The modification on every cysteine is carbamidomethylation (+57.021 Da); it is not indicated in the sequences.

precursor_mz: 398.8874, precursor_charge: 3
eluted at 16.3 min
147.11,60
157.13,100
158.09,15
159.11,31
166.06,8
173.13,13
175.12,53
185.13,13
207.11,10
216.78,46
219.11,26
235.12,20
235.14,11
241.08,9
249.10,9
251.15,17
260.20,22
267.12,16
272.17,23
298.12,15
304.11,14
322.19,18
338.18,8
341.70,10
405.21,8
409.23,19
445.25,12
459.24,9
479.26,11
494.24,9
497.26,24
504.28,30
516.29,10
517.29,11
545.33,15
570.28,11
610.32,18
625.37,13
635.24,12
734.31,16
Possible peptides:
1. ALQEQHEVLK, probability 90%
Molecular formula: C52H87N15O17; Calculated mass: 1193.6404 Da; Mass error: -0.1 ppm; Explained intensity: 32%; Backbone bonds with an ion: 4 of 9; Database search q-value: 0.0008; Protein: Periplakin (PPL, F1N2K8); Location: 594-603; Organism: Bos taurus; Observed mass: 1193.640 Da; Order not fixed by the main ion series: A1-L2, Q3-Q5, H6-V8
Ion assignments:
147.11,60 = y1
157.13,100 = a2
158.09,15 = ?
159.11,31 = ?
166.06,8 = ?
173.13,13 = ?
175.12,53 = ?
185.13,13 = b2
207.11,10 = ?
216.78,46 = ?
219.11,26 = ?
235.12,20 = ?
235.14,11 = ?
241.08,9 = ?
249.10,9 = ?
251.15,17 = ?
260.20,22 = y2
267.12,16 = ?
272.17,23 = ?
298.12,15 = ?
304.11,14 = ?
322.19,18 = ?
338.18,8 = ?
341.70,10 = ?
405.21,8 = ?
409.23,19 = ?
445.25,12 = ?
459.24,9 = ?
479.26,11 = int(HEVL)
494.24,9 = int(QHEV)
497.26,24 = y8-NH3 2+
504.28,30 = ?
516.29,10 = ?
517.29,11 = ?
545.33,15 = ?
570.28,11 = ?
610.32,18 = ?
625.37,13 = y5
635.24,12 = ?
734.31,16 = ?

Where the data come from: The biological material was derived from Bos taurus. Sample conditions: material: anterior pituitary; time: 21 weeks of age. Protein digestion was performed with trypsin. Instrument: Q Exactive HF (fragmentation by HCD).